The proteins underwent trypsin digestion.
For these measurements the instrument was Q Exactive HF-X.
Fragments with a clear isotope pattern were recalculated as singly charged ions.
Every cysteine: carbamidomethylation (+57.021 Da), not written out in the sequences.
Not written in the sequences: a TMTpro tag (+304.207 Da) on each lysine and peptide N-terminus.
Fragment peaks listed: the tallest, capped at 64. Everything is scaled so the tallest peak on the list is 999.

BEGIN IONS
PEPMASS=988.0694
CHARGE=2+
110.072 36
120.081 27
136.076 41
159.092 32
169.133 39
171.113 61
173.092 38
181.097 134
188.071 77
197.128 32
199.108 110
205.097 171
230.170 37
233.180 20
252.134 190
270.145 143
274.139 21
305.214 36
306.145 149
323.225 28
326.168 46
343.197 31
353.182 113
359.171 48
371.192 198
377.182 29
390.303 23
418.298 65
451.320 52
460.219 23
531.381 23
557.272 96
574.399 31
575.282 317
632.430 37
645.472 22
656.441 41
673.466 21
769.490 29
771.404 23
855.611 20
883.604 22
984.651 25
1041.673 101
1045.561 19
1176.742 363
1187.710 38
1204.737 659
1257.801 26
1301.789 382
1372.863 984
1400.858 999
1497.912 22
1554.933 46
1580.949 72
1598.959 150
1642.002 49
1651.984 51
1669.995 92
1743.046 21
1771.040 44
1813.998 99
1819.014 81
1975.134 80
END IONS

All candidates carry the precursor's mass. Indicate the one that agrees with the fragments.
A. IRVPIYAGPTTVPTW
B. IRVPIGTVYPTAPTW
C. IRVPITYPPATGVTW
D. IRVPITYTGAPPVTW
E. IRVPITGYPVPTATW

E: IRVPITGYPVPTATW.

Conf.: confident
What each peak is:
1400.858  b10
1372.863  a10
1204.737  b8
1301.789  b9
1176.742  a8
575.282  y5
371.192  internal-PTAT
252.134  internal-PTA-18
205.097  y1
1598.959  b12
306.145  y2
270.145  internal-PTA
181.097  internal-PT-18
199.108  internal-PT
1041.673  b7
557.272  y5-18
1669.995  b13
1975.134  precursor
1580.949  b12-18
418.298  b1
171.113  internal-PT-28
1651.984  b13-18
1642.002  a13
359.171  y3-18
1771.040  b14
656.441  b3-17
136.076  Y immonium
169.133  internal-VP-28
173.092  internal-TA
1187.710  b8-17
305.214  whole tag
159.092  W immonium
197.128  internal-VP
574.399  b2
377.182  y3
984.651  b6
460.219  y4-18
390.303  a1
771.404  y7
1497.912  b11
645.472  a3
883.604  b5
673.466  b3
1743.046  a14
274.139  internal-TAT
855.611  a5